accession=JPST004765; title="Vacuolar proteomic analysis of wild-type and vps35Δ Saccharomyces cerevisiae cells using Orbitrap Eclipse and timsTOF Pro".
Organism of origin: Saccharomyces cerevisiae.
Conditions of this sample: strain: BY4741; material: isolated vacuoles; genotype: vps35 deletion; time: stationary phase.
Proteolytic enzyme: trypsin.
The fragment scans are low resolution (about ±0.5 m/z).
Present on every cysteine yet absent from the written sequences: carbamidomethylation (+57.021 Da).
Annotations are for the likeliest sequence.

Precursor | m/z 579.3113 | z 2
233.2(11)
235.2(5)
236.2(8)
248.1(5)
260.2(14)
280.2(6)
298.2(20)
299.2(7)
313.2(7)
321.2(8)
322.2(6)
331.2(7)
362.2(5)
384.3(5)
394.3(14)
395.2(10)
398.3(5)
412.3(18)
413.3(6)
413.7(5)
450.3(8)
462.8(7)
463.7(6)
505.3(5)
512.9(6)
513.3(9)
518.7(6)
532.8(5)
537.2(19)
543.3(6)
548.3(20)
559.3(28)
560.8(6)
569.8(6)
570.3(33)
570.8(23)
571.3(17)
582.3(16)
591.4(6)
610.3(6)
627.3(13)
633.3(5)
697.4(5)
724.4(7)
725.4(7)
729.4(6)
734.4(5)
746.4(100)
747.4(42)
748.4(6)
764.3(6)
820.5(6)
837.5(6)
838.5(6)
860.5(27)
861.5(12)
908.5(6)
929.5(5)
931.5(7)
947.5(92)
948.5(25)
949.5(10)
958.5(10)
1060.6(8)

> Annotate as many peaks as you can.
321.2 → y3 +SSK
548.3 → y5 +NL
746.4 → y7 +PT
860.5 → y8 +N
947.5 → y9 +S
1060.6 → y10 +I
298.2 → b3 +PIS
412.3 → b4 +N
610.3 → b6 +PT
724.4 → b7 +N
837.5 → b8 +L
729.4 → y7-NH3
929.5 → y9-H2O
280.2 → b3-H2O
394.3 → b4-H2O
820.5 → b8-NH3
384.3 → a4
582.3 → a6
570.3 → p-H2O++
413.3 → b4 13C
747.4 → y7 13C
861.5 → y8 13C
948.5 → y9 13C

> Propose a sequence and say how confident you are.
PISNPTNLSSK
Estimated confidence: near certain, 99%
Not ruled out: nothing close

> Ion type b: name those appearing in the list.
b3, b4, b6, b7 and b8.

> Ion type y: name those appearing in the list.
y3, y5, y7, y8, y9 and y10.

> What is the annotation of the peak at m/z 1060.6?
The peak at m/z 1060.6 is assigned to y10, which represents the last 10 residues (ISNPTNLSSK), charge 1+.